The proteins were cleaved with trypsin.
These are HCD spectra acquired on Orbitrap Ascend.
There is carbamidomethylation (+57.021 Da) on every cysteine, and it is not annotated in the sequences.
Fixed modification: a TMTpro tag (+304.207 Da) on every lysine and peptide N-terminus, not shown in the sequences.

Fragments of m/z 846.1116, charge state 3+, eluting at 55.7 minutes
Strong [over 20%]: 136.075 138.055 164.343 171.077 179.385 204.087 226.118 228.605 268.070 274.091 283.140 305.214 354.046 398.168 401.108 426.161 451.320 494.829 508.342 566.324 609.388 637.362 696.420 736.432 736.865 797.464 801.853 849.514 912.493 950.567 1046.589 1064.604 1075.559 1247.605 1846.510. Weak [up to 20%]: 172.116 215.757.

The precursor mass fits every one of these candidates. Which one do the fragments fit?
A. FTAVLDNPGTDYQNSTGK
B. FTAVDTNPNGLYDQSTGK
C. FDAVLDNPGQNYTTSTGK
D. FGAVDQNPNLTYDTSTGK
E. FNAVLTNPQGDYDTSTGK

(E)

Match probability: 99%
Explained peaks:
b4	736.432
b3	637.362
internal PQ	226.118
y3	609.388
b7	1064.604
y2	508.342
b5	849.514
y1	451.320
Imm-Y	136.075
y6	912.493
y9	1247.605
y4	696.420
b7-H2O	1046.589
whole tag	305.214
b2	566.324
internal PQGD	398.168
y11 2+	736.865
b6	950.567
internal PQG	283.140
y5	797.464
y7	1075.559